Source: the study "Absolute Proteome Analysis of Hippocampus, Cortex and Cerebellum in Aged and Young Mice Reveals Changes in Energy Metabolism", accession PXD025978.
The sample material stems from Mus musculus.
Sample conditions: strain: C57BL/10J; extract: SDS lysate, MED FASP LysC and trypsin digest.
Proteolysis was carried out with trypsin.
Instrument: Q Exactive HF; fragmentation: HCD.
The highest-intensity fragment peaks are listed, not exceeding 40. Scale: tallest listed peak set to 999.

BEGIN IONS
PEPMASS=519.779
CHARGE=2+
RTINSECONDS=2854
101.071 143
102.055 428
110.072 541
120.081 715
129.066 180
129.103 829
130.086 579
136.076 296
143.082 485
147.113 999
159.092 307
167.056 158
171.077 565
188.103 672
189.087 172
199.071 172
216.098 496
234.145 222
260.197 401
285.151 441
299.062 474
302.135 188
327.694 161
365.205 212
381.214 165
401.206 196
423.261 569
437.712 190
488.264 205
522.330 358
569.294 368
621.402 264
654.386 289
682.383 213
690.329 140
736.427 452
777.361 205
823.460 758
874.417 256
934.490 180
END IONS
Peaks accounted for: 147.113 -> y(1) +K, 260.197 -> y(2) +L, 423.261 -> y(3) +Y, 522.330 -> y(4) +V, 621.402 -> y(5) +V, 736.427 -> y(6) +D, 823.460 -> y(7) +S, 216.098 -> b(2) +NT, 129.103 -> y(1)-H2O, 130.086 -> y(1)-NH3, 199.071 -> b(2)-NH3, 188.103 -> a(2), 171.077 -> int(TS-H2O), 189.087 -> int(TS), 302.135 -> int(SDV), 401.206 -> int(SDVV), 136.076 -> imm Y
What it could be:
1. NTSDVVYLK, very high, 99%
PTMs: none
Molecular formula: C46H75N11O16
Explained intensity: 54%
Backbone bonds with an ion: 7 of 8
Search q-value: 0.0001
From protein: Disks large homolog 2 (Dlg2, Q91XM9)
Residues: 267-275
Neutral mass: 1037.543 Da